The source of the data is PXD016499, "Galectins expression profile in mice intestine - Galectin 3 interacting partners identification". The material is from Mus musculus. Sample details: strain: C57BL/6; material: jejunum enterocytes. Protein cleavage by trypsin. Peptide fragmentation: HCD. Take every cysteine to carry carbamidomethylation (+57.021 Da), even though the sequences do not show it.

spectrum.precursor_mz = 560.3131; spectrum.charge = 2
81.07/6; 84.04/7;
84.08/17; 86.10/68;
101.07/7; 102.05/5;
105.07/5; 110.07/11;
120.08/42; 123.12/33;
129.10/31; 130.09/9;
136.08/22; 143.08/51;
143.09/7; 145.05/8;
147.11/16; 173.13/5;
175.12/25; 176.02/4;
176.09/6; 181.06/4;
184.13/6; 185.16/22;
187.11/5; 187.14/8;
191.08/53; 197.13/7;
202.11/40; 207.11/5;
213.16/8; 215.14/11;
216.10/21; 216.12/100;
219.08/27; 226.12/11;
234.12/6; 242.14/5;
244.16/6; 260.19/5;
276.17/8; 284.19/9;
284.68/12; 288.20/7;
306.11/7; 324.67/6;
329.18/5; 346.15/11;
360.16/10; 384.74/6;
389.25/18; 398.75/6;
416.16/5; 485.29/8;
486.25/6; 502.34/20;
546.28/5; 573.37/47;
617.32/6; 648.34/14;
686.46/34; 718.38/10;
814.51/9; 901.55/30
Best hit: SMSQLAILTR, confident
Chemical formula: C47H86N14O15S | Calculated mass: 1118.6118 Da | Bond coverage: 8 of 9 | Precursor neutral mass: 1118.612 Da | Order taken from the database: S1-M2
Assignments:
mz,ion
84.04,imm. Q-NH3
86.10,imm. L/I
101.07,imm. Q
175.12,y1
191.08,a2
219.08,b2
276.17,y2
306.11,b3
329.18,internal-SQL
389.25,y3
398.75,y7-H2O(2+)
416.16,b4-H2O
502.34,y4
573.37,y5
686.46,y6
814.51,y7
901.55,y8